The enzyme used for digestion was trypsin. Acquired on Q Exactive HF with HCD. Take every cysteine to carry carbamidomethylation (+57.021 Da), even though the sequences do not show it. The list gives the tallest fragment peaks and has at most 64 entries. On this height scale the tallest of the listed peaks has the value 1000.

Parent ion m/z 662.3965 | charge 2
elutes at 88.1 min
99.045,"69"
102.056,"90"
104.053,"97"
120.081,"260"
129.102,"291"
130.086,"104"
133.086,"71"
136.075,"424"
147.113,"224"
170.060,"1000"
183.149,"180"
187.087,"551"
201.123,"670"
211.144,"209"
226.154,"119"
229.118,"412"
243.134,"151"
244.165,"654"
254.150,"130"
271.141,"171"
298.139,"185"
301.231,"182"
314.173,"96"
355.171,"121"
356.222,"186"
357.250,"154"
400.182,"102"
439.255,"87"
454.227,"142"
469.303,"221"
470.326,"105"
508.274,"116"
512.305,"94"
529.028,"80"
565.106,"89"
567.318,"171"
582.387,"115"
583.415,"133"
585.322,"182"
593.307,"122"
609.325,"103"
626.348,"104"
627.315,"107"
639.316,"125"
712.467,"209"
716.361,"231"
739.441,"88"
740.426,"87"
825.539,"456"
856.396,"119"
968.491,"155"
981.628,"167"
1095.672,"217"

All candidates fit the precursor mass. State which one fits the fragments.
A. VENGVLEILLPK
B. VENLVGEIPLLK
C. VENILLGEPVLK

A

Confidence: 99%
Peak labels: Imm-E at 102.056, y1-H2O at 129.102, y1-NH3 at 130.086, y1 at 147.113, a2 at 201.123, y2-H2O at 226.154, b2 at 229.118, y2 at 244.165, NGV internal at 271.141, y3 at 357.250, b4 at 400.182, LEIL internal at 469.303, y4 at 470.326, y5 at 583.415, y6 at 712.467, y7 at 825.539, y9 at 981.628, y10 at 1095.672